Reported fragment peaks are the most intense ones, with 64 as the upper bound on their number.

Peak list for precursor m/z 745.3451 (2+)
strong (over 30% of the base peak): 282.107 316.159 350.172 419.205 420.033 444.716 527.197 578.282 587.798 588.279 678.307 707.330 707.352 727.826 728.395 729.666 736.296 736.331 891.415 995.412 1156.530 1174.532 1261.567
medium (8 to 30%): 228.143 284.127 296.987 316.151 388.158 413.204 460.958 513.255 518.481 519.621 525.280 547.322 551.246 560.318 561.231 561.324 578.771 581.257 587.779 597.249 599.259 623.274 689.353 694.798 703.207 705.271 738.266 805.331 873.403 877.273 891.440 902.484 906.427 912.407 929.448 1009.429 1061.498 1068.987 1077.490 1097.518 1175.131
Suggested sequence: DLSPDAP[Oxidation]AEASTSGR (40%)
Observed mass: 1488.676 Da
Interpreted peaks: 736.331: parent-H2O++; 578.282: y6; 891.415: y9; 1156.530: y12-H2O; 707.330: y7; 1174.532: y12; 588.279: y12++ iso1; 1261.567: y13; 587.779: y12++; 873.403: y9-H2O; 1077.490: y11; 581.257: b6-H2O; 599.259: b6; 284.127: internal PDA; 316.151: b3; 413.204: b4; 912.407: b9; 578.771: y12-H2O++; 597.249: internal PDAP[Oxidation]AE

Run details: Sample organism: Chlamydomonas reinhardtii. Recorded for this sample: material: purified mitochondria; extract: immunoprecipitation eluate. The protease here was trypsin. Measured on Q Exactive.